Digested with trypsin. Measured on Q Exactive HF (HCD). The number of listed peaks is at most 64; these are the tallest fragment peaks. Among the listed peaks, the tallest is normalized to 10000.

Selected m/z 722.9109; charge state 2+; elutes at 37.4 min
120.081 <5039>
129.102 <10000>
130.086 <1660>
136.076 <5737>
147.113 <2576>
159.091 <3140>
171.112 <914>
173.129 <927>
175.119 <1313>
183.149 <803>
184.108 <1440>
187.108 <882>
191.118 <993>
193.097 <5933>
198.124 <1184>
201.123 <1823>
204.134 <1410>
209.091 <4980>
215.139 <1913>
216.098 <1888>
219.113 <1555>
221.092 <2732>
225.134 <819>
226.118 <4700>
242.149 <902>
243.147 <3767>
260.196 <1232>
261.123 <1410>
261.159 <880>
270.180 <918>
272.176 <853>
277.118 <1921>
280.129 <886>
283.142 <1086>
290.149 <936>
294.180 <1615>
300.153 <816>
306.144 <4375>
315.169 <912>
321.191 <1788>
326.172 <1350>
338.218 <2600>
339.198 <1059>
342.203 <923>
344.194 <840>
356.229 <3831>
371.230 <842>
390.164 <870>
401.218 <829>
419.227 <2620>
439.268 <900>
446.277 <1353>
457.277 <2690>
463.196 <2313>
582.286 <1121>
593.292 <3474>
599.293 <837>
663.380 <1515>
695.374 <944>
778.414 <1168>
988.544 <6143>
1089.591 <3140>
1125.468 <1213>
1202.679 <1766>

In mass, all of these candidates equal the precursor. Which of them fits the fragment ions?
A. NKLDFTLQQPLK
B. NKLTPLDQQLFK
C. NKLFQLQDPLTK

The answer is NKLTPLDQQLFK, option B.

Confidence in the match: 99%
Marked peaks:
120.081	imm(F)
129.102	y1-H2O
130.086	y1-NH3
147.113	y1
225.134	b2-H2O
226.118	b2-NH3
243.147	b2
294.180	y2
326.172	int PLD
338.218	b3-H2O
339.198	b3-NH3
356.229	b3
439.268	b4-H2O
457.277	b4
582.286	int PLDQQ
663.380	y5
695.374	int PLDQQL
778.414	y6
988.544	y8
1089.591	y9
1202.679	y10